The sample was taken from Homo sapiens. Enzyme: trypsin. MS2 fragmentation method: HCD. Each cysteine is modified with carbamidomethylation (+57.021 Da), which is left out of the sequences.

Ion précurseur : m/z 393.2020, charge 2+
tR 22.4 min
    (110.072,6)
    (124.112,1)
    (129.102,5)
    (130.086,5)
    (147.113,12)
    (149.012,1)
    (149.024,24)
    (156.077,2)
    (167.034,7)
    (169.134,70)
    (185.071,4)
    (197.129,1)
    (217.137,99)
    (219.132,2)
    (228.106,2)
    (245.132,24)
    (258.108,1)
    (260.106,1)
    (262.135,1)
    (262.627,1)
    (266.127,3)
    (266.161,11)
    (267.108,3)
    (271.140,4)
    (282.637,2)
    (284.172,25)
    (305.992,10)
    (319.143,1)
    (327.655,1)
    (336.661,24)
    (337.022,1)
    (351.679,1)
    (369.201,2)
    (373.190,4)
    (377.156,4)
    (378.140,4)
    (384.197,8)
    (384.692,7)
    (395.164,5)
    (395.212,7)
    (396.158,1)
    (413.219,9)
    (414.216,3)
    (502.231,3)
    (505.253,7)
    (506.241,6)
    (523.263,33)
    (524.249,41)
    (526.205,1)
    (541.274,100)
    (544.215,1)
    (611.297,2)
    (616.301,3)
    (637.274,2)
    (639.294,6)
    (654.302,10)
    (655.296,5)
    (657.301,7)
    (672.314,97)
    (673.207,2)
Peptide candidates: {"LMQEHK": "98%"}
Monoisotopic mass: 784.3902 Da | Protein: Zinc phosphodiesterase ELAC protein 2 (ELAC2, Q9BQ52) | Location: 94-99 | Taxon: Homo sapiens | Observed mass: 784.389 Da
Assignments:
| m/z | ion |
|---|---|
| 541.274 | y4 |
| 217.137 | a2 |
| 672.314 | y5 |
| 524.249 | y4-NH3 |
| 523.263 | y4-H2O |
| 284.172 | y2 |
| 336.661 | y5²⁺ |
| 245.132 | b2 |
| 147.113 | y1 |
| 266.161 | y2-H2O |
| 654.302 | y5-H2O |
| 413.219 | y3 |
| 384.197 | precursor-H2O²⁺ |
| 384.692 | precursor-NH3²⁺ |
| 639.294 | b5 |
| 110.072 | imm(H) |
| 129.102 | y1-H2O |
| 130.086 | y1-NH3 |
| 373.190 | b3 |
| 271.140 | y4²⁺ |
| 502.231 | b4 |
| 267.108 | int. EH |
| 611.297 | a5 |
| 262.135 | y4-H2O²⁺ |
| 327.655 | y5-H2O²⁺ |
| 262.627 | y4-NH3²⁺ |
| 260.106 | int. MQ |
| 258.108 | int. QE |
| 526.205 | int. MQEH |